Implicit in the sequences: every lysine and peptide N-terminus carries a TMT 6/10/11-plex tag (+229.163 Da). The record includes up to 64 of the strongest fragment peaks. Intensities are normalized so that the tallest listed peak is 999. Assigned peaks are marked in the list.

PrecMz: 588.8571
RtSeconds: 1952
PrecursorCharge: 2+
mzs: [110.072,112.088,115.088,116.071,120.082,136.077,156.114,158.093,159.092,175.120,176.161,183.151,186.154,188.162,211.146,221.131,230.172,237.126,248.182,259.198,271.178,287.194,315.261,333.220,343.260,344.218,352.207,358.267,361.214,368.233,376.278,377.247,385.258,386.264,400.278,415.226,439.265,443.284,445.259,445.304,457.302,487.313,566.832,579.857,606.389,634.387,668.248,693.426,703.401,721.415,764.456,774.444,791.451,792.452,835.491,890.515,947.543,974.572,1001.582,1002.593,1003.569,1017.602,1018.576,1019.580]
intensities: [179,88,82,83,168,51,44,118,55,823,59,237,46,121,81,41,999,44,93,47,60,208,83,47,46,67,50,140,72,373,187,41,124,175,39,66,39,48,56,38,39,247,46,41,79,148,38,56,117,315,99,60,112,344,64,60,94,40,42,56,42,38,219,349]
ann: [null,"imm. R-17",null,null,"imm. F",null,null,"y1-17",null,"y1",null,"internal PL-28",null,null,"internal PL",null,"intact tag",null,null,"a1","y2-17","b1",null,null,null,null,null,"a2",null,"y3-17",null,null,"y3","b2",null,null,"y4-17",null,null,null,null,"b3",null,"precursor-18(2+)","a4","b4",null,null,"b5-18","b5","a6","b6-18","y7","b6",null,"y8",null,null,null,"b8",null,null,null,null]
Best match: GVTFSAPLR (99%)
Chemical formula: C51[13C]4H90N13[15N]O14 | Bond coverage: 7 of 8

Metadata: Digestion: trypsin. Ion dissociation was performed by HCD.